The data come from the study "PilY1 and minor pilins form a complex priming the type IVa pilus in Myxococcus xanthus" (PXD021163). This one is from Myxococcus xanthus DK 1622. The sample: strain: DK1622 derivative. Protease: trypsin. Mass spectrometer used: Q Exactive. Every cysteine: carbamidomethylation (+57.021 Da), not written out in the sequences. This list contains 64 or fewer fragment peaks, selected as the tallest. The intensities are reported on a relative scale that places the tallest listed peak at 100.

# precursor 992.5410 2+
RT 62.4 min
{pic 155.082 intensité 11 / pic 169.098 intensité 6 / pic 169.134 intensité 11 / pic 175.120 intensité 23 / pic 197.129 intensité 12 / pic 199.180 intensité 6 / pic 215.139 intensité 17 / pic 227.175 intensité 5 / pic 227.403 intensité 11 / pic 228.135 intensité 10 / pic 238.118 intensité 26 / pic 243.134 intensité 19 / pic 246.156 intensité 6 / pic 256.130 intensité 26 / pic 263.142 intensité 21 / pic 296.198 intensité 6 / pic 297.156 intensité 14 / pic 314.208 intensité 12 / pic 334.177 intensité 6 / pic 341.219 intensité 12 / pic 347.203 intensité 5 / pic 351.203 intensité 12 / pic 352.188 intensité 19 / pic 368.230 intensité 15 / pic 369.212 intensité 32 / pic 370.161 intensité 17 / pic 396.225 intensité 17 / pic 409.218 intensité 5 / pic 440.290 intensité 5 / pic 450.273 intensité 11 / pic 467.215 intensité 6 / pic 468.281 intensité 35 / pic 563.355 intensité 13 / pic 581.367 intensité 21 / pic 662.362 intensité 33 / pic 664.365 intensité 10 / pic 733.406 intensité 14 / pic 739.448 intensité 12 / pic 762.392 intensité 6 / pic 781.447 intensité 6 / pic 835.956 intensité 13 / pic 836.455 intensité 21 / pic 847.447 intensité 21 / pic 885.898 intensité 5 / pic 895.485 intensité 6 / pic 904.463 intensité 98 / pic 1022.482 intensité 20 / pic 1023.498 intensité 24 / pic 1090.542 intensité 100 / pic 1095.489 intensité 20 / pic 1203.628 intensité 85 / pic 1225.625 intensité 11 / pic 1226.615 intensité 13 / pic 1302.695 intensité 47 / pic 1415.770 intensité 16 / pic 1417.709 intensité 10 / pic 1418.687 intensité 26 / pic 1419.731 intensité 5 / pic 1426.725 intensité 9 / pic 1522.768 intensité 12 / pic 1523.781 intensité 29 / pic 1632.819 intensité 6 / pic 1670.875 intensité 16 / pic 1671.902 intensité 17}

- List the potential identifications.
  ELAPGTLVLWGNAPAFTAR [99%]

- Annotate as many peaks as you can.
  175.120 → y1
246.156 → y2
347.203 → y3
662.362 → y6
733.406 → y7
847.447 → y8
904.463 → y9
1090.542 → y10
1203.628 → y11
1302.695 → y12
1415.770 → y13
835.956 → y16++
243.134 → b2
781.447 → b8
664.365 → b7-H2O
215.139 → a2
155.082 → internal PG
169.098 → internal AP
238.118 → internal PGT-H2O
256.130 → internal PGT
296.198 → internal TLV-H2O
314.208 → internal TLV
369.212 → internal PGTL
468.281 → internal PGTLV
581.367 → internal PGTLVL
836.455 → y16++ iso1

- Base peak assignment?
  You are looking at y10 at m/z 1090.542, which corresponds to the last 10 residues (WGNAPAFTAR), charge 1+.

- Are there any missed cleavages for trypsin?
  None present.